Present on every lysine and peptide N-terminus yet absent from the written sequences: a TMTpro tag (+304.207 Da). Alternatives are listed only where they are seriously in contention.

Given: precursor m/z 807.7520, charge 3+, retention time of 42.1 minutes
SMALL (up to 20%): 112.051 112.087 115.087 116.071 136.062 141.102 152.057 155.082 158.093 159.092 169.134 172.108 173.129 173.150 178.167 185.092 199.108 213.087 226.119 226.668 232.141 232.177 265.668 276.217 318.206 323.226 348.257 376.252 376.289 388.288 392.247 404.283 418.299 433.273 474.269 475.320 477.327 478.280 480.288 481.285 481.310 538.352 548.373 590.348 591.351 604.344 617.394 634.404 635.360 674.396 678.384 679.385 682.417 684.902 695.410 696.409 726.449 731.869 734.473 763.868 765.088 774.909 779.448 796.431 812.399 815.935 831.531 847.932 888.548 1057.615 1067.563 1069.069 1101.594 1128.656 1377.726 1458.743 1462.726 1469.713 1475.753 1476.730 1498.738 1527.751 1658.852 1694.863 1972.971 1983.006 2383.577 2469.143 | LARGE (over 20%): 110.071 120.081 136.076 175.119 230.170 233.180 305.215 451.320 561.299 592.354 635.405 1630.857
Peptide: M(ox)FRPM(ox)EEEFGPVPSK, fairly confident, 90%
Theoretical neutral mass: 2420.2365 Da
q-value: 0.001
From protein: Grainyhead-like protein 2 homolog (GRHL2, Q6ISB3)
Species: Homo sapiens
Labelled peaks:
y1: 451.320
y2: 538.352
y3: 635.405
y3^2: 318.206
y4: 734.473
y5: 831.531
y6: 888.548
y3-18: 617.394
b9-64: 1469.713
Imm-R-17: 112.087
Imm-F: 120.081
whole tag: 305.215

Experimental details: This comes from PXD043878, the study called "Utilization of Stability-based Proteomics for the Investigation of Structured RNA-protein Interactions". The biological source of the sample is Homo sapiens. Conditions of this sample: strain: LNCaP; material: nuclear lysate. Digestion of the proteins employed trypsin. The measurements used Orbitrap Exploris 480 as the mass spectrometer and HCD for fragmentation.